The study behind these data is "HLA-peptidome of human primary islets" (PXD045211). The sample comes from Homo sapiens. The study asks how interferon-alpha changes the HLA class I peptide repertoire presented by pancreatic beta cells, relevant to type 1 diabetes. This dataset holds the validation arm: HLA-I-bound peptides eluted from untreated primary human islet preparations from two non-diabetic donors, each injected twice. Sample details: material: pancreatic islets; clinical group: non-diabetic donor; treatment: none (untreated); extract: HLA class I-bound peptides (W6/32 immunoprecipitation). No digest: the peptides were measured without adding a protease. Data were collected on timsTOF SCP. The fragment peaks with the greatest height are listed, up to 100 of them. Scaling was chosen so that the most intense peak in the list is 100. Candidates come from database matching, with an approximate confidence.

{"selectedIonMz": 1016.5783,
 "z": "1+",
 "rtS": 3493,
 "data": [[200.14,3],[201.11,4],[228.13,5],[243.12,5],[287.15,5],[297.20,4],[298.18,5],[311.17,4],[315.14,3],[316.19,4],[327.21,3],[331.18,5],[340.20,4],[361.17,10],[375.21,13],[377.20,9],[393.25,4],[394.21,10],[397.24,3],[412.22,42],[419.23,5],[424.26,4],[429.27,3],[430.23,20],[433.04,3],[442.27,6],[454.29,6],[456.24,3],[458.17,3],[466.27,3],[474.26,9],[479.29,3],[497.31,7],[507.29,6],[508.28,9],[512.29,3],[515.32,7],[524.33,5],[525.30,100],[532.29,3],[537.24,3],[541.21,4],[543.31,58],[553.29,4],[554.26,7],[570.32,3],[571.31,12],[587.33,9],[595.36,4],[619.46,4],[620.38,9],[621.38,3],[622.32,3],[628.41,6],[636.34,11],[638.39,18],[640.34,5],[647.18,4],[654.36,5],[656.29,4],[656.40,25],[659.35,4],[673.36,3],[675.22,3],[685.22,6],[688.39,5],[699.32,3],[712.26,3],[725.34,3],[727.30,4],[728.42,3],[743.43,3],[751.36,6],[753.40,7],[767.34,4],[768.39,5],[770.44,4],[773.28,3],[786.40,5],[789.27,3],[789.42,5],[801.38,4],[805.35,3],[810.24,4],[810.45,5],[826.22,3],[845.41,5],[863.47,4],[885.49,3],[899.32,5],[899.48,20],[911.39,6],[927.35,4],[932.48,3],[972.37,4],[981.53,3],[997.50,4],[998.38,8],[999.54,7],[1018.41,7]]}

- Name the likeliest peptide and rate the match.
  #1 NLTTIINEV, probability 99%

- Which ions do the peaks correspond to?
  361.17 [y3], 474.26 [y4], 587.33 [y5], 688.39 [y6], 789.42 [y7], 228.13 [b2], 430.23 [b4], 543.31 [b5], 656.40 [b6], 770.44 [b7], 899.48 [b8], 456.24 [y4-H2O], 570.32 [y5-NH3], 885.49 [y8-NH3], 412.22 [b4-H2O], 525.30 [b5-H2O], 638.39 [b6-H2O], 753.40 [b7-NH3], 200.14 [a2], 515.32 [a5], 628.41 [a6], 999.54 [parent-NH3], 298.18 [internal-LTT-H2O], 316.19 [internal-LTT], 429.27 [internal-LTTI], 442.27 [internal-TIIN]

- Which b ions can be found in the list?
  b2, b4, b5, b6, b7 and b8.

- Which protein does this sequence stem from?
  SCAN domain-containing protein 3 (SCAND3, Q6R2W3), residues 1157 to 1165.